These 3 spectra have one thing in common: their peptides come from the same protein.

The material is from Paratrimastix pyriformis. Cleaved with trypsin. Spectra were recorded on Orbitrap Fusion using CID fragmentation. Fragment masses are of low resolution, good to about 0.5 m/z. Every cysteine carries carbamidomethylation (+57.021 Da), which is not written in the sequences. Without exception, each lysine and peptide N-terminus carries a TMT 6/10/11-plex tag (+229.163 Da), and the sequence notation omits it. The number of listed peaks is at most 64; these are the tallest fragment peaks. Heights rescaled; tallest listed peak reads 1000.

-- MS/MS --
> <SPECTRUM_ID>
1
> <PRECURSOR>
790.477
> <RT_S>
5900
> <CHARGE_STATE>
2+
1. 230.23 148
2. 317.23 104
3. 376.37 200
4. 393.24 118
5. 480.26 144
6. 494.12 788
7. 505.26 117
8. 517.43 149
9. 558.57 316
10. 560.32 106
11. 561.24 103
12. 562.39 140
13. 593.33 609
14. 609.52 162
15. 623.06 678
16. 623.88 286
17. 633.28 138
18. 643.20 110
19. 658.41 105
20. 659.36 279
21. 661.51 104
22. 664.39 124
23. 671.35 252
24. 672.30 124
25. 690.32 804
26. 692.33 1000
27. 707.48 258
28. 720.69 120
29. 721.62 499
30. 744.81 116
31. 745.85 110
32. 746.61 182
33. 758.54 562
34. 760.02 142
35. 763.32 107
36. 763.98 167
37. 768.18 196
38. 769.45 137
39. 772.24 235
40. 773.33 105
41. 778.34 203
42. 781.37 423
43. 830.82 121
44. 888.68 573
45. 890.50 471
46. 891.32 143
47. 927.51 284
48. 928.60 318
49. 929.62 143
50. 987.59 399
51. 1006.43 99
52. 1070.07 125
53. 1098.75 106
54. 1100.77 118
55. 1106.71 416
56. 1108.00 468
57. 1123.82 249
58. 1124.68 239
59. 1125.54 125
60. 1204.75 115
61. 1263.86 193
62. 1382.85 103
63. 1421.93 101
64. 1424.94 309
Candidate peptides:
1. SYLVVVGQEK, 0.99
Peak assignments: b1 (317.23), y1 (376.37), b2 (480.26), y7^2 (494.12), y2 (505.26), b3 (593.33), y3 (633.28), a4 (664.39), y4 (690.32), b4 (692.33), precursor-H2O^2 (781.37), y6 (888.68), b6 (890.50), b6 M+1 (891.32), y7 (987.59), y8 (1100.77), b9 (1204.75), y9 (1263.86)

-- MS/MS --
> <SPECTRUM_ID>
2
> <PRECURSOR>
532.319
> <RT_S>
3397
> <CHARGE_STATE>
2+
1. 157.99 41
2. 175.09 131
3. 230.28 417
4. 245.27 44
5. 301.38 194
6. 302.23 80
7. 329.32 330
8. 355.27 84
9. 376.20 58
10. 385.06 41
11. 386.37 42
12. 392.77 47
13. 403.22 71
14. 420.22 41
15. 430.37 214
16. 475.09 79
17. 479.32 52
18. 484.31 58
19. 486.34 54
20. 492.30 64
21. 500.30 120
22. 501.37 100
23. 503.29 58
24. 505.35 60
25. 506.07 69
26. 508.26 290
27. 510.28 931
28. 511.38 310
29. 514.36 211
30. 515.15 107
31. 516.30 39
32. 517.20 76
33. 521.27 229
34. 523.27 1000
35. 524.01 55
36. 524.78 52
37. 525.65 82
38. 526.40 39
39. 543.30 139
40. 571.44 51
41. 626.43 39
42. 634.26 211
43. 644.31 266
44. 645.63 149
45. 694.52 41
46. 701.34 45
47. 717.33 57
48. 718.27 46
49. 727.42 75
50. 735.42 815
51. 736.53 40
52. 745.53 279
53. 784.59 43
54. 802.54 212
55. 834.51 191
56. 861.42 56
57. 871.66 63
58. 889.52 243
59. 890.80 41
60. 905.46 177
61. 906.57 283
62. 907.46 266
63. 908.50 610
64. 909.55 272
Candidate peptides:
1. VTLTTGSR, 0.99
Peak assignments: y1-NH3 (157.99), y1 (175.09), a1 (301.38), b1 (329.32), y4-NH3 (403.22), y4 (420.22), b2 (430.37), y5-H2O (503.29), y5 (521.27), precursor-H2O^2 (523.27), b3 (543.30), b4-H2O (626.43), y6 (634.26), b4 (644.31), b5-H2O (727.42), y7 (735.42), y7 M+1 (736.53), b5 (745.53), b6-H2O (784.59), b6 (802.54), b7 (889.52)

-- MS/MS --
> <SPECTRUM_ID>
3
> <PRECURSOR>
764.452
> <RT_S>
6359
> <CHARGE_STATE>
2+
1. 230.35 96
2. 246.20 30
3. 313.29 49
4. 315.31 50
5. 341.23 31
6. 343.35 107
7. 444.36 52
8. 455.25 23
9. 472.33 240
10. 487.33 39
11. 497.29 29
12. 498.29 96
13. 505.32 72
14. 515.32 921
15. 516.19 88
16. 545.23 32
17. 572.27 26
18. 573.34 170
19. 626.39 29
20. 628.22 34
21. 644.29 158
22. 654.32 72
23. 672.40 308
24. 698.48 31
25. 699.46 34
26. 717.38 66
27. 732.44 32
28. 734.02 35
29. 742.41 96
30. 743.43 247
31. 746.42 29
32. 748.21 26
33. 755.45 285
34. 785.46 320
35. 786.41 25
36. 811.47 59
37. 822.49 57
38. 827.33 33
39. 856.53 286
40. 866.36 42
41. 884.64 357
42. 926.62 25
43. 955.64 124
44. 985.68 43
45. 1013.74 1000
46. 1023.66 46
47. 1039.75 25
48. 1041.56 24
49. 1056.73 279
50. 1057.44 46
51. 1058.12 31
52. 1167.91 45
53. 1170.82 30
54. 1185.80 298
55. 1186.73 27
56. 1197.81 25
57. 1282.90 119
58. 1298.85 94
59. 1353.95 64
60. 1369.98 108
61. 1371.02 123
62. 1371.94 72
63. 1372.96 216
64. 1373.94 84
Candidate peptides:
1. LETVLVEPSGVR, 0.99
Peak assignments: y3-H2O (313.29), a1 (315.31), b1 (343.35), a2 (444.36), b2 (472.33), y5-H2O (497.29), y5-NH3 (498.29), y5 (515.32), y5 M+1 (516.19), b3 (573.34), y6-H2O (626.39), y6 (644.29), b4 (672.40), y7 (743.43), precursor-H2O^2 (755.45), b5 (785.46), b5 M+1 (786.41), y8 (856.53), b6 (884.64), y9 (955.64), a7 (985.68), b7 (1013.74), y10 (1056.73), y11 (1185.80), y11 M+1 (1186.73), b9 (1197.81), b11 (1353.95)

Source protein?
Vacuolar protein sorting-associated protein 11 homolog (PAPYR_4711, A0ABQ8UJK0).

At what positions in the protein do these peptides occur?
VTLTTGSR (273-280), LETVLVEPSGVR (281-292), SYLVVVGQEK (346-355).

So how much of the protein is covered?
In residues: 30 of 1020, or 3%.